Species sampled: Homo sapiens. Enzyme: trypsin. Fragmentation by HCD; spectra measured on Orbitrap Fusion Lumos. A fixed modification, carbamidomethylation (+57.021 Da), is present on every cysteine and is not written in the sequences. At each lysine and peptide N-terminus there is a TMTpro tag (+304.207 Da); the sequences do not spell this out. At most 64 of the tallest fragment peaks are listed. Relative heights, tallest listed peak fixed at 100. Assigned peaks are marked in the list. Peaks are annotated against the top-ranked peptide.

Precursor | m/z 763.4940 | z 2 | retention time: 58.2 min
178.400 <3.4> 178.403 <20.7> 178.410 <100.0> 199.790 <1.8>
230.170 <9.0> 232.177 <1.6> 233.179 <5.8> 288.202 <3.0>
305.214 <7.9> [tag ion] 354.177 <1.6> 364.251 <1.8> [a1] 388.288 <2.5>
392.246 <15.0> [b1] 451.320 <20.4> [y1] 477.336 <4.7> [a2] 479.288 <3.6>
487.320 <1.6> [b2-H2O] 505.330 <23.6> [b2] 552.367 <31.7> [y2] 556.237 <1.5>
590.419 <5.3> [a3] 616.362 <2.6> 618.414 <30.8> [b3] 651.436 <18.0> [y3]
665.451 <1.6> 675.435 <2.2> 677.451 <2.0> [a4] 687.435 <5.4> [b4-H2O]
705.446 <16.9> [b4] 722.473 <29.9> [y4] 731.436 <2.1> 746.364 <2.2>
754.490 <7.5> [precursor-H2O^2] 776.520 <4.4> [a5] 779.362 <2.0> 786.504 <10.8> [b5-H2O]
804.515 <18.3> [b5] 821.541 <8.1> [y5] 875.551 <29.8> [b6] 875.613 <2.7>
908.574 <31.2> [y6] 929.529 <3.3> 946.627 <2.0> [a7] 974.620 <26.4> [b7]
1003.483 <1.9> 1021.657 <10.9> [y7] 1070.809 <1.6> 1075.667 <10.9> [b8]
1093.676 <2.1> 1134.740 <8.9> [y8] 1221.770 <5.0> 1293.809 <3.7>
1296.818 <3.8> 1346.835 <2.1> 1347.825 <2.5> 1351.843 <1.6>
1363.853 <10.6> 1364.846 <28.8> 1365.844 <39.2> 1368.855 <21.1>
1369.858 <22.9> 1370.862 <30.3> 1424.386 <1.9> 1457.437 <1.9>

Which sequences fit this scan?
SLISVAVTK (confidence 99%)

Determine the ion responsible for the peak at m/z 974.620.
mz=974.620; ion=b7; description=the first 7 residues (SLISVAV), charge 1+

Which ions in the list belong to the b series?
b1, b2, b3, b4, b5, b6, b7 and b8.